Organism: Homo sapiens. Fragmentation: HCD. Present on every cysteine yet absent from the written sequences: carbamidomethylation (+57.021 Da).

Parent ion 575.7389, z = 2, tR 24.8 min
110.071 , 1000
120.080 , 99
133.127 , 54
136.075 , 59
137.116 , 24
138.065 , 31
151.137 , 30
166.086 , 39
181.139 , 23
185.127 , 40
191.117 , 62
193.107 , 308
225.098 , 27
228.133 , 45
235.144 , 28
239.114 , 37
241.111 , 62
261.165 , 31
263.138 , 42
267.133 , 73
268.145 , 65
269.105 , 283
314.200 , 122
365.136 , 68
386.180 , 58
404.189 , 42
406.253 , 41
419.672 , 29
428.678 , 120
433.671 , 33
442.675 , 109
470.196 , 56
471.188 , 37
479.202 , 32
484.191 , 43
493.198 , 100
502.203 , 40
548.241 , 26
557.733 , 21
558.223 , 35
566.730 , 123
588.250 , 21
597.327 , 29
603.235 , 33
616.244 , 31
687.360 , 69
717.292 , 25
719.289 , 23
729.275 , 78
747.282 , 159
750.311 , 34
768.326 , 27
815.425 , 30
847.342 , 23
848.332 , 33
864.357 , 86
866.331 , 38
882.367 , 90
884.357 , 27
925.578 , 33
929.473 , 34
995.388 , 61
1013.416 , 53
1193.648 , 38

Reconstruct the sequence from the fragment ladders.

For precursor m/z 575.7389 and charge 2+: neutral mass 1149.463 Da.

The y ions, taken from the C-terminus, build up from water plus a proton (19.018):
y1 166.086: +147.068 = F
y2 267.133: +101.047 = T
y3 404.189: +137.056 = H
y5 548.241: +144.052 = possibly G + S (order not shown)
y7 768.326: +220.085 = possibly G + Y (order not shown)
y8 882.367: +114.041 = N
y9 1013.416: +131.049 = M
From the final y ion to the whole peptide (MH+): 137.05 = H

With a proton (1.007) as the starting point, the b ladder from the N-terminus reads:
b2 269.105: +268.098 = possibly H + M (order not shown)
b? 603.235: +334.130 = a stretch of undetermined residues
b? 747.282: +144.047 = possibly G + S (order not shown)
Remainder from the last b ion to MH+ minus water: 385.18 = a stretch of undetermined residues

Result: HMN[220.085][144.047]HTF, incomplete where a mass is shown.

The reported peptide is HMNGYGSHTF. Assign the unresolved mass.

220.085 = GY (calculated 220.085)
144.047 = GS (calculated 144.053)
Peptide mass: 1149.466 Da (calculated).

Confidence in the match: almost certain
What each peak is: 110.071 -> H immonium; 120.080 -> F immonium; 136.075 -> Y immonium; 166.086 -> y1+; 225.098 -> SH internal; 239.114 -> HT internal; 241.111 -> a2+; 267.133 -> y2+; 269.105 -> b2+; 365.136 -> b3-H2O+; 386.180 -> y3-H2O+; 404.189 -> y3+; 433.671 -> b8-H2O++; 442.675 -> b8++; 484.191 -> b9-H2O++; 493.198 -> b9++; 548.241 -> y5+; 566.730 -> precursor-H2O++; 603.235 -> b5+; 719.289 -> a7+; 729.275 -> b7-H2O+; 747.282 -> b7+; 750.311 -> y7-H2O+; 768.326 -> y7+; 864.357 -> y8-H2O+; 866.331 -> b8-H2O+; 882.367 -> y8+; 995.388 -> y9-H2O+; 1013.416 -> y9+